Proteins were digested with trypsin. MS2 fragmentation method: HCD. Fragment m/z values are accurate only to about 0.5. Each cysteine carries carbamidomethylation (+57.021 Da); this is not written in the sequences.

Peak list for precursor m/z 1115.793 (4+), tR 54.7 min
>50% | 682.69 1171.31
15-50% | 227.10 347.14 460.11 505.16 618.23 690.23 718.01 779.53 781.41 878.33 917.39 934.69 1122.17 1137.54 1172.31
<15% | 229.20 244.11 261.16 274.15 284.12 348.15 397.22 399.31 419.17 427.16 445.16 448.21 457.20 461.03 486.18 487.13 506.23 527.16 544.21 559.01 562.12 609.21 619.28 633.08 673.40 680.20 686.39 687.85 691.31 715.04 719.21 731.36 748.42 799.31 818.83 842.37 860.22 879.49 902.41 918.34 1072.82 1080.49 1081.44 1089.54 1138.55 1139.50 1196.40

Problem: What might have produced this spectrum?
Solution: YPTSLKPFYM[+15.9949]QPASDREDVVLCADLIAPEGYGEIIGGSER
Assignment confidence: 0.99

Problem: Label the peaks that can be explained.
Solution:
682.69,y13++
1171.31,b20++
505.16,y5
718.01,y14++
917.39,y9
1137.54,y11
618.23,y6
690.23,b6
1138.55,y11 isotope
731.36,y7
918.34,y9 isotope
1072.82,y30+++
448.21,y4
562.12,b5
842.37,y8-H2O
691.31,b6 isotope
261.16,b2
544.21,b5-H2O
506.23,y5 isotope
1080.49,y10
619.28,y6 isotope